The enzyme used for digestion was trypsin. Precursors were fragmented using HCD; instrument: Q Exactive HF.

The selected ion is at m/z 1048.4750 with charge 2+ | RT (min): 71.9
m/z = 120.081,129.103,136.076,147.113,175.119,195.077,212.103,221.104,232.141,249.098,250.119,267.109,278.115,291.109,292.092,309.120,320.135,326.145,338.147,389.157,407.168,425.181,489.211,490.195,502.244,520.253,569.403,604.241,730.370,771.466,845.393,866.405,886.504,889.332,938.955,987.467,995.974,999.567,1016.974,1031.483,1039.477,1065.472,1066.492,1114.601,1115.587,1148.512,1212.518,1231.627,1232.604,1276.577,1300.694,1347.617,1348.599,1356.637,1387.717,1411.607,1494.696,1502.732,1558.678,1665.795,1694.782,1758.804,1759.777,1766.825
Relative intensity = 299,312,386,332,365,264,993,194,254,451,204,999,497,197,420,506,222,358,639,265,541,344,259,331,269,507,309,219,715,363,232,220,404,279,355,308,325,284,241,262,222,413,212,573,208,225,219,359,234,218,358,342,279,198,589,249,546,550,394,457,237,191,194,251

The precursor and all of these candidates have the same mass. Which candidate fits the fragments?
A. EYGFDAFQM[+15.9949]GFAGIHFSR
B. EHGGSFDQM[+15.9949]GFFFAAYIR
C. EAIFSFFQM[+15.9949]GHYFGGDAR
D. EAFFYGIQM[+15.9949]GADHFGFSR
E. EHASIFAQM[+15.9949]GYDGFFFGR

EHASIFAQM[+15.9949]GYDGFFFGR, listed as E.

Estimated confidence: firm
Fragment ions: 175.119 is y1 | 232.141 is y2 | 730.370 is y6 | 845.393 is y7 | 1065.472 is y9 | 1212.518 is y10 | 1411.607 is y12 | 1558.678 is y13 | 1758.804 is y15 | 267.109 is b2 | 338.147 is b3 | 425.181 is b4 | 1148.512 is y10-CH4SO | 1276.577 is y11-CH4SO | 1347.617 is y12-CH4SO | 249.098 is b2-H2O | 320.135 is b3-H2O | 407.168 is b4-H2O | 520.253 is b5-H2O | 866.405 is b8-H2O | 1039.477 is p-H2O(2+) | 120.081 is F immonium | 136.076 is Y immonium